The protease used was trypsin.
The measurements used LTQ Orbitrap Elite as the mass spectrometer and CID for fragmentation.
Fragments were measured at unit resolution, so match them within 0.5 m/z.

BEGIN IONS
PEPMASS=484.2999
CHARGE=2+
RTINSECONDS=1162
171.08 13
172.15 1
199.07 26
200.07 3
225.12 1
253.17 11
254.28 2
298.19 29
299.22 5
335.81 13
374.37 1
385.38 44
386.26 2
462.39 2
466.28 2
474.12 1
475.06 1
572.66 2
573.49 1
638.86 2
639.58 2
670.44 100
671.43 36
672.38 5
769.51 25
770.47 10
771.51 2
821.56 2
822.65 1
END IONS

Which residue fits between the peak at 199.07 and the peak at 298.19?
The match is valine (V): gap 99.12, residue mass 99.07.

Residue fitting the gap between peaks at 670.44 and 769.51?
The residue mass of valine (V) is 99.07, which matches the gap of 99.07.

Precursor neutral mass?
(m/z − 1.00728) × 2 = 966.585 Da.

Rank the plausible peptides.
VVVPAQGK[+42.0106]K (confidence 0.95)

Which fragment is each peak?
* 171.08 = a2
* 199.07 = b2
* 298.19 = b3
* 335.81 = y6++
* 385.38 = y7++
* 670.44 = y6
* 671.43 = y6 iso1
* 769.51 = y7
* 770.47 = y7 iso1
* 821.56 = b8
* 822.65 = b8 iso1

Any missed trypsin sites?
Zero missed sites.

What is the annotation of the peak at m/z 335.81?
Identity of m/z 335.81: y6++ - the last 6 residues (PAQGKK), charge 2+.